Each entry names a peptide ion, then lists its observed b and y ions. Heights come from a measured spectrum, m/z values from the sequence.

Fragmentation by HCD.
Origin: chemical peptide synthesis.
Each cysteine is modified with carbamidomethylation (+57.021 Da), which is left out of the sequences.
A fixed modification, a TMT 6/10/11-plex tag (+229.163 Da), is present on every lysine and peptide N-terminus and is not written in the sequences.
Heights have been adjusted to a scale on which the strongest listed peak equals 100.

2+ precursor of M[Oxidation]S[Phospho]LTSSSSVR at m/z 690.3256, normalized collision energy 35
(175.119, 100) y(1)
(274.187, 12) y(2)
(361.219, 10) y(3)
(377.206, 25) b(1)
(448.251, 14) y(4)
(535.283, 17) y(5)
(544.204, 6) b(2)
(622.315, 43) y(6)
(723.363, 36) y(7)
(758.336, 3) b(4)
(836.447, 60) y(8)
(1003.446, 8) y(9)

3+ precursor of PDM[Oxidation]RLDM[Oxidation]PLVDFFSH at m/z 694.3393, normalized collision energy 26
(156.077, 100) y(1)
(243.109, 41) y(2)
(390.177, 7) y(3)
(442.250, 26) b(2)
(487.252, 48) b(6)++
(537.246, 22) y(4)
(560.770, 11) b(7)++
(665.838, 11) b(9)++
(772.886, 48) b(11)++
(820.384, 19) y(13)++
(846.420, 26) b(12)++
(919.955, 41) b(13)++
(961.478, 4) y(8)
(963.471, 59) b(14)++
(1108.513, 11) y(9)

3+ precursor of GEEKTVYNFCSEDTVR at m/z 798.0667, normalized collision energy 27
(175.119, 40) y(1)
(375.235, 73) y(3)
(416.234, 8) b(2)
(451.771, 14) b(4)++
(490.262, 22) y(4)
(502.295, 30) b(5)++
(545.277, 10) b(3)
(551.829, 100) b(6)++
(633.361, 61) b(7)++
(690.382, 51) b(8)++
(706.337, 12) y(6)
(763.916, 44) b(9)++
(843.932, 18) b(10)++
(866.367, 19) y(7)
(924.462, 12) y(13)++
(951.969, 19) b(12)++
(988.983, 13) y(14)++
(1009.482, 81) b(13)++
(1013.436, 8) y(8)
(1060.006, 16) b(14)++
(1109.541, 18) b(15)++
(1127.479, 14) y(9)
(1290.542, 14) y(10)

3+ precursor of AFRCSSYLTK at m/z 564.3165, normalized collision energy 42
(301.207, 24) b(1)
(302.692, 23) b(3)++
(376.276, 78) y(1)
(382.707, 7) b(4)++
(426.223, 6) b(5)++
(448.276, 27) b(2)
(469.739, 13) b(6)++
(477.323, 100) y(2)
(551.271, 19) b(7)++
(590.407, 58) y(3)
(604.377, 9) b(3)
(607.813, 14) b(8)++
(658.337, 5) b(9)++
(695.871, 4) y(9)++
(753.471, 17) y(4)
(840.503, 14) y(5)
(927.535, 9) y(6)
(938.472, 9) b(6)
(1087.566, 7) y(7)
(1101.535, 9) b(7)

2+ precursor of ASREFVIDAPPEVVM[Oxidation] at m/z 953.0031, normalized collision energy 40
(166.053, 59) y(1)
(265.122, 27) y(2)
(301.207, 8) b(1)
(364.190, 2) y(3)
(388.239, 5) b(2)
(516.806, 9) b(7)++
(544.340, 6) b(3)
(574.319, 100) b(8)++
(590.285, 2) y(5)
(609.838, 26) b(9)++
(658.364, 24) b(10)++
(673.383, 6) b(4)
(687.338, 5) y(6)
(706.890, 5) b(11)++
(771.412, 8) b(12)++
(820.451, 6) b(5)
(919.520, 11) b(6)
(1032.604, 5) b(7)
(1147.631, 50) b(8)
(1218.668, 8) b(9)